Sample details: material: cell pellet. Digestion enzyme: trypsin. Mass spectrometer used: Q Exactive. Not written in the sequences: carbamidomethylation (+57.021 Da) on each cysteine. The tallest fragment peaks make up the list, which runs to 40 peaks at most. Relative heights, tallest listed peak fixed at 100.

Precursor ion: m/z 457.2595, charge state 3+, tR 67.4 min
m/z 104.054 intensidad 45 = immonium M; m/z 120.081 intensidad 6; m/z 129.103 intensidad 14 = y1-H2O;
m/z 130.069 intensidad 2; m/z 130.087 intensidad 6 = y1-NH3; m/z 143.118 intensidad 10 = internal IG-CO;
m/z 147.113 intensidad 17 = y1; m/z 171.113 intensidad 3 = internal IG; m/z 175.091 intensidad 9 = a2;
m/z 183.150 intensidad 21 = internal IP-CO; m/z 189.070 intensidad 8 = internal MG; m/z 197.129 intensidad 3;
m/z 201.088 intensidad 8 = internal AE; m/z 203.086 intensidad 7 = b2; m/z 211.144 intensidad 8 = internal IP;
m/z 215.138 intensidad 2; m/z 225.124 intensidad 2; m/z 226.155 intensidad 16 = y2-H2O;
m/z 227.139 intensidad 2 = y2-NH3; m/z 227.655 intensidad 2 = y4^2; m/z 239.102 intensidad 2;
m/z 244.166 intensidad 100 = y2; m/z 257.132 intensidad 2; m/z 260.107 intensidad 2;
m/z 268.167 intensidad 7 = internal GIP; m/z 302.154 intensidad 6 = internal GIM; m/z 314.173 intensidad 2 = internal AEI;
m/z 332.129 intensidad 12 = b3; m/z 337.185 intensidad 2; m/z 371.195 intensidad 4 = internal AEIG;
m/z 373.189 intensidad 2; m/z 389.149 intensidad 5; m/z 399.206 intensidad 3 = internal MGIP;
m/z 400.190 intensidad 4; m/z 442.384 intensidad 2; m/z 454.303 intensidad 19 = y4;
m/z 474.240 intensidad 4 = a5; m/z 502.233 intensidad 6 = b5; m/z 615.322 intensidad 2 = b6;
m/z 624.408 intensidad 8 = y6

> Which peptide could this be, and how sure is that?
MAEIGIMGIPIPK - 99%

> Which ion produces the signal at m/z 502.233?
Identity of m/z 502.233: b5 - the first 5 residues (MAEIG), charge 1+.

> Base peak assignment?
That's y2 at m/z 244.166, in other words the last 2 residues (PK), charge 1+.

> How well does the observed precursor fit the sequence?
Theory gives m/z 457.2576; the error is then +4.2 ppm.